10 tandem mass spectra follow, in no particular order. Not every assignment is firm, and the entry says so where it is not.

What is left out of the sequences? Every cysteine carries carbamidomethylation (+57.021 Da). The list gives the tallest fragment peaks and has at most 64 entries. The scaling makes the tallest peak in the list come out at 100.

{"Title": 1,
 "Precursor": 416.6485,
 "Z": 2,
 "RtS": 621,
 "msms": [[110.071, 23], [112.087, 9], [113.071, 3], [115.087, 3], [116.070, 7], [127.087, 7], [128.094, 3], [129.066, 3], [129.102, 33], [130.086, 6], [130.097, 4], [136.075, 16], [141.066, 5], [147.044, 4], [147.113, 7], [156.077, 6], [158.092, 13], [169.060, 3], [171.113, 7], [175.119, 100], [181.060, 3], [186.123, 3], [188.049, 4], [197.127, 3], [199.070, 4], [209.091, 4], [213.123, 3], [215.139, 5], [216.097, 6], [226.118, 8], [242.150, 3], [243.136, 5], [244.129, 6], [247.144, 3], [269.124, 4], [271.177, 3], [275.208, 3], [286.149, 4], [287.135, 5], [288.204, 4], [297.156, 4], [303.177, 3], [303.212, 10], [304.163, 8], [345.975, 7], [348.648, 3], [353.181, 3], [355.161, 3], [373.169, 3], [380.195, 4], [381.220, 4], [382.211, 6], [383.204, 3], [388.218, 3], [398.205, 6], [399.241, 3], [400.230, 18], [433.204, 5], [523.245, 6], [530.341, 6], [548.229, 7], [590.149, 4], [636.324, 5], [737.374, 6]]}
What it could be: no confident match

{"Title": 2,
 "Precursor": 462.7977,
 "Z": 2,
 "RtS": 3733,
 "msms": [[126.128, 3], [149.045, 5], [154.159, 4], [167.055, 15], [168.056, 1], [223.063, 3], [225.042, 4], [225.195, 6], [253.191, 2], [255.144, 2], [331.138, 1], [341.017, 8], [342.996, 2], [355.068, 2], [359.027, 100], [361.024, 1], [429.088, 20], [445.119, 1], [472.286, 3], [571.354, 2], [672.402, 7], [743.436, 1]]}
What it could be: unidentified

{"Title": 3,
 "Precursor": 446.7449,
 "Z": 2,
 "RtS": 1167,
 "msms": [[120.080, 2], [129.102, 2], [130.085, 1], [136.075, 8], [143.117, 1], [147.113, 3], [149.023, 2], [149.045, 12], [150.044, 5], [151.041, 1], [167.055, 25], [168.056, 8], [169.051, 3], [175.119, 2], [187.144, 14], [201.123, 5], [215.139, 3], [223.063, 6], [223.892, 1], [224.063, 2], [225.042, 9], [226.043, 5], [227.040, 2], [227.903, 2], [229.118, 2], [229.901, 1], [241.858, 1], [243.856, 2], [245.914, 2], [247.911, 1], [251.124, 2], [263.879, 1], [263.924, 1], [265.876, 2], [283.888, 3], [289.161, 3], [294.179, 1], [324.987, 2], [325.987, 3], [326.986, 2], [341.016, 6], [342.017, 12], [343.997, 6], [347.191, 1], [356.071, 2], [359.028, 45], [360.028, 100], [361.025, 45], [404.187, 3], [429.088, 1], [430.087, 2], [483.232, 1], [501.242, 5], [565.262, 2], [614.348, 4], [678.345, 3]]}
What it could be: {"TLLAM(+15.99)AEK": "low"}
Assigned peaks:
129.102  y1-H2O
130.085  y1-NH3
147.113  y1
187.144  a2
215.139  b2
347.191  y3
565.262  y5
614.348  y6-CH4SO
678.345  y6

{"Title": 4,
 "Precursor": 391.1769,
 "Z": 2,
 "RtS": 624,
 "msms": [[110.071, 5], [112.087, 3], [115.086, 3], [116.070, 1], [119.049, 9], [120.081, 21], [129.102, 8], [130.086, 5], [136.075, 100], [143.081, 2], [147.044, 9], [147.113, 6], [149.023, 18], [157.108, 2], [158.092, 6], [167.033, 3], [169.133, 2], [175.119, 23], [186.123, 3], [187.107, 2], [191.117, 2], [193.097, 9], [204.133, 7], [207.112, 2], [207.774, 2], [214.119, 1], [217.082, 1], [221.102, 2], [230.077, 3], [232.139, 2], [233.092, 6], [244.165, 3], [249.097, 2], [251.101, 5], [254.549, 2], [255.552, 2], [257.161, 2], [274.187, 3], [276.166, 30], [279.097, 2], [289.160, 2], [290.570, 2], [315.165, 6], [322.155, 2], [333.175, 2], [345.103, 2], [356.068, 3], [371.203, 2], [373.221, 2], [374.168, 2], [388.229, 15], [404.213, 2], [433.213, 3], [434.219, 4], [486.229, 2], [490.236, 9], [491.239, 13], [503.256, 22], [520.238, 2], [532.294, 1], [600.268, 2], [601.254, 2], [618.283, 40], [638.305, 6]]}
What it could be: no reliable match

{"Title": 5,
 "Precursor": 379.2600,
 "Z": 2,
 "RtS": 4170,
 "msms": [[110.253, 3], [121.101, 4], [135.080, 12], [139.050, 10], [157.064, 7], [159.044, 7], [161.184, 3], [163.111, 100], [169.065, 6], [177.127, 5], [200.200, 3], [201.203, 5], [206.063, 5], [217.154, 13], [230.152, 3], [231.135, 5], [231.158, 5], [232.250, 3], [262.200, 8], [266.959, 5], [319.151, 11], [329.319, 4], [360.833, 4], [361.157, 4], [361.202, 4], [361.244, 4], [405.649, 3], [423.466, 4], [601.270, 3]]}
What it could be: not identified

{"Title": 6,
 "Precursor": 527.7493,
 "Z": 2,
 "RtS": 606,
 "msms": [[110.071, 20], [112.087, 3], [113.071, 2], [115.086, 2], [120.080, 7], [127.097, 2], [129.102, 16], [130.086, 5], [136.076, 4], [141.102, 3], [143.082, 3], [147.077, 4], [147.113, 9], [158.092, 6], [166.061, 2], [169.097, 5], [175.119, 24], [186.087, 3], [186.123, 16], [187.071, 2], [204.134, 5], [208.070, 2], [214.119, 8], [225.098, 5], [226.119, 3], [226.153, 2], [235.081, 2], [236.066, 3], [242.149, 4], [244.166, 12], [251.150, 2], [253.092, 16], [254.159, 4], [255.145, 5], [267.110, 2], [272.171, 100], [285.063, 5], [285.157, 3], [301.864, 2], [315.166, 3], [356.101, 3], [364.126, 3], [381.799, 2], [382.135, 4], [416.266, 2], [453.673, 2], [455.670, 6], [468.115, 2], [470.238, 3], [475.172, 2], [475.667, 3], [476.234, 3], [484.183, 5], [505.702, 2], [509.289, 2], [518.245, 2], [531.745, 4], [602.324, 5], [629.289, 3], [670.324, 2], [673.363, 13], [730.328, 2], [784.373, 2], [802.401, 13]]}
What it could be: {"DHEAGEQIR": "high"}
Assigned peaks:
110.071  imm H
112.087  imm R-NH3
158.092  y1-NH3
175.119  y1
225.098  a2
235.081  b2-H2O
253.092  b2
364.126  b3-H2O
382.135  b3
416.266  y3
470.238  y8++
602.324  y5
673.363  y6
802.401  y7

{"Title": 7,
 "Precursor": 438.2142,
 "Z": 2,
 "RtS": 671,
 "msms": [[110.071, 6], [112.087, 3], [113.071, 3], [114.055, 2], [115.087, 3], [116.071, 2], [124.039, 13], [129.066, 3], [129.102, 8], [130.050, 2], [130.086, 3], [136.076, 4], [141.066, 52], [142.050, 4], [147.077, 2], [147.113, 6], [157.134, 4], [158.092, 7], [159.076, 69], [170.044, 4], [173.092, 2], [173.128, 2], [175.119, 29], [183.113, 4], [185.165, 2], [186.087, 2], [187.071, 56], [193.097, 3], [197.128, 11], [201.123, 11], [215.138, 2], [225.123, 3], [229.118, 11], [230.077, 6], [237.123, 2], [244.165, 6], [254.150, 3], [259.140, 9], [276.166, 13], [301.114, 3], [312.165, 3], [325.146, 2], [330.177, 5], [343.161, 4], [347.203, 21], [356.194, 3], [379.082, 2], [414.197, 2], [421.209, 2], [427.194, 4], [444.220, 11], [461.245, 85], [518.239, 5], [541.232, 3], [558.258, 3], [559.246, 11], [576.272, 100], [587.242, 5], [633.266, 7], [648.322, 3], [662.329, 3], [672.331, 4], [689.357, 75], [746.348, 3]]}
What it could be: {"GELDNATR": "very high"}
Assigned peaks:
112.087  imm R-NH3
158.092  y1-NH3
159.076  a2
173.092  internal-AT
175.119  y1
186.087  internal-NA
187.071  b2
201.123  internal-LD-CO
229.118  internal-LD
230.077  internal-DN
259.140  y2-NH3
276.166  y2
301.114  internal-DNA
330.177  y3-NH3
343.161  internal-LDN
347.203  y3
414.197  internal-LDNA
444.220  y4-NH3
461.245  y4
558.258  y5-H2O
559.246  y5-NH3
576.272  y5
672.331  y6-NH3
689.357  y6

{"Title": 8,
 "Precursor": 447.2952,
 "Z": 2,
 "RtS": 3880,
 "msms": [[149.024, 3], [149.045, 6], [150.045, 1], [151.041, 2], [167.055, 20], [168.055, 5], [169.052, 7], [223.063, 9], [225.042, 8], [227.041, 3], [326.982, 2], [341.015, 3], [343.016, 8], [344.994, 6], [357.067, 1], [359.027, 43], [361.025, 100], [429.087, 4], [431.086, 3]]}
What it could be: none found

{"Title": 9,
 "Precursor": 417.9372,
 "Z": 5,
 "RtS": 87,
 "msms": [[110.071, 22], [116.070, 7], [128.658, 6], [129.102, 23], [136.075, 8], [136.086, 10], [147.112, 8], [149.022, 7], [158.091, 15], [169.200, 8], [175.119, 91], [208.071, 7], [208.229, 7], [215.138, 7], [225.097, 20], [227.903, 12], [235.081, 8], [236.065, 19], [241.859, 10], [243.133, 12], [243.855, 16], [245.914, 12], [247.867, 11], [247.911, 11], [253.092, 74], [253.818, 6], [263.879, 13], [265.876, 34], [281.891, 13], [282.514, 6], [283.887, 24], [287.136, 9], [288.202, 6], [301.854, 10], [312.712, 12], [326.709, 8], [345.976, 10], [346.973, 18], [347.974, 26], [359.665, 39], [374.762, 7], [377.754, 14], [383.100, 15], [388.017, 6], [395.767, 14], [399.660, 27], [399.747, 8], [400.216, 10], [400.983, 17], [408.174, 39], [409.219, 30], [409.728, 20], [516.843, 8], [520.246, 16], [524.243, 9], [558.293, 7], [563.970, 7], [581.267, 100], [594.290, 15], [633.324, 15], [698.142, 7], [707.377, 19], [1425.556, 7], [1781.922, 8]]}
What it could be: no peptide assigned

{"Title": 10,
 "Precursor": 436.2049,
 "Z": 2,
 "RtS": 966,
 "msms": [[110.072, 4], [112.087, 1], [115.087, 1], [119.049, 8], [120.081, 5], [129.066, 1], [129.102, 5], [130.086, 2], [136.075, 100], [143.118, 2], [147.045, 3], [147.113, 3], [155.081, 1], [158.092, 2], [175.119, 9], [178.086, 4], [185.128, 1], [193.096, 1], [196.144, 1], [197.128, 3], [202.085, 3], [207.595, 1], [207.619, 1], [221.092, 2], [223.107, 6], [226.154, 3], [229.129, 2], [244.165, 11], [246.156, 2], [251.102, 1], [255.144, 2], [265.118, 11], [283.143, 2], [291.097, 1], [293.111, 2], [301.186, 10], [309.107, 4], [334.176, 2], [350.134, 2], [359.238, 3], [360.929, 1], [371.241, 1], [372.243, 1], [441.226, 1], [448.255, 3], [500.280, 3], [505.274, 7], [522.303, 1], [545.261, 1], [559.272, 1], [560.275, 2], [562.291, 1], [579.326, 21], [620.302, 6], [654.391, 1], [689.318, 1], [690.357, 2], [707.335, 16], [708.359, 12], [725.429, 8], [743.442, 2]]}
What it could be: none found

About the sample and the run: The digestion used trypsin. Instrument: Q Exactive, HCD.